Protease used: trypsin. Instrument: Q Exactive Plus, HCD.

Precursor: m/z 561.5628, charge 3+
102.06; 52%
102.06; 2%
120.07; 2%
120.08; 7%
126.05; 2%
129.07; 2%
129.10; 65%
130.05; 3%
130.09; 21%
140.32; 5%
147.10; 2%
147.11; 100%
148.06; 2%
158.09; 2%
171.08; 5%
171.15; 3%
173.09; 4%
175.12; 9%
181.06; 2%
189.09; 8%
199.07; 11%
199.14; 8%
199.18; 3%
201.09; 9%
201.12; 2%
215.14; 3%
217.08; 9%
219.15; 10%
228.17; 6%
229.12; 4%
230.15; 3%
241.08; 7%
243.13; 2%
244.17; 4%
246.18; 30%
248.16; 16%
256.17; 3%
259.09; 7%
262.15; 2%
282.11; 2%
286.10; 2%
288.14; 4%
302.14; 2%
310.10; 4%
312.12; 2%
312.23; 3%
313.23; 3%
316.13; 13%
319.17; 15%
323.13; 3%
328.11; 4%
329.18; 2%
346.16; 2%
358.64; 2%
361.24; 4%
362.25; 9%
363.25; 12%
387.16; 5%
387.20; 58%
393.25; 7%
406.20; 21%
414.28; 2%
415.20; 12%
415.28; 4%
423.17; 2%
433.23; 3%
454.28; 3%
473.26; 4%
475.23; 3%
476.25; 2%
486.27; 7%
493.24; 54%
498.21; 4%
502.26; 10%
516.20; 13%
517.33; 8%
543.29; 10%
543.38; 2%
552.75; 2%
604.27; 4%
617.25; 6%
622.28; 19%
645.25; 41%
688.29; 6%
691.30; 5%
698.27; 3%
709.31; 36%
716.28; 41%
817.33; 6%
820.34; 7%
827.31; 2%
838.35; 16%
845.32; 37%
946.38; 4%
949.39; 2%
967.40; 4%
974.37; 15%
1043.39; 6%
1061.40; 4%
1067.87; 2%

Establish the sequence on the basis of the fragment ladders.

The uncharged mass of the precursor at m/z 561.5628 (3+) is 1681.667 Da.

y fragments, read from the C-terminus, starting with one water and one proton (19.018):
y1 175.12: +156.10 = R
y2 262.15: +87.03 = S
y3 319.17: +57.02 = G
y4 406.20: +87.03 = S
y5 493.24: +87.04 = S
y6 622.28: +129.04 = E
y7 709.31: +87.03 = S
y8 838.35: +129.04 = E
y9 967.40: +129.05 = E
Last y ion to whole peptide (MH+): 715.27 = a gap, left open

Beginning at a proton (1.007), read the b ions from the N-terminus:
b ion 387.16: +386.15 = a gap, left open
b ion 516.20: +129.04 = E
b ion 645.25: +129.05 = E
b ion 716.28: +71.03 = A
b ion 845.32: +129.04 = E
b ion 974.37: +129.05 = E
b ion 1061.40: +87.03 = S

Partial sequence: <gap 386.15>EEAEESESSGSR.

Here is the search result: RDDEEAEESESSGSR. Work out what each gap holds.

Gap 386.15 -> RDD (386.155)
The whole peptide comes to 1681.666 Da, against 1681.667 measured.

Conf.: near certain
Explained peaks: imm. E = 102.06; y1-NH3+ = 158.09; y1+ = 175.12; y2+ = 262.15; y3-NH3+ = 302.14; y3+ = 319.17; b5++ = 323.13; y7-H2O++ = 346.16; b6++ = 358.64; b3+ = 387.16; y4+ = 406.20; b7++ = 423.17; y5-H2O+ = 475.23; y5+ = 493.24; b4+ = 516.20; y6-H2O+ = 604.27; a5+ = 617.25; y6+ = 622.28; b5+ = 645.25; a6+ = 688.29; y7-H2O+ = 691.30; b6-H2O+ = 698.27; y7+ = 709.31; b6+ = 716.28; a7+ = 817.33; y8-H2O+ = 820.34; b7-H2O+ = 827.31; y8+ = 838.35; b7+ = 845.32; a8+ = 946.38; y9-H2O+ = 949.39; y9+ = 967.40; b8+ = 974.37; b9-H2O+ = 1043.39; b9+ = 1061.40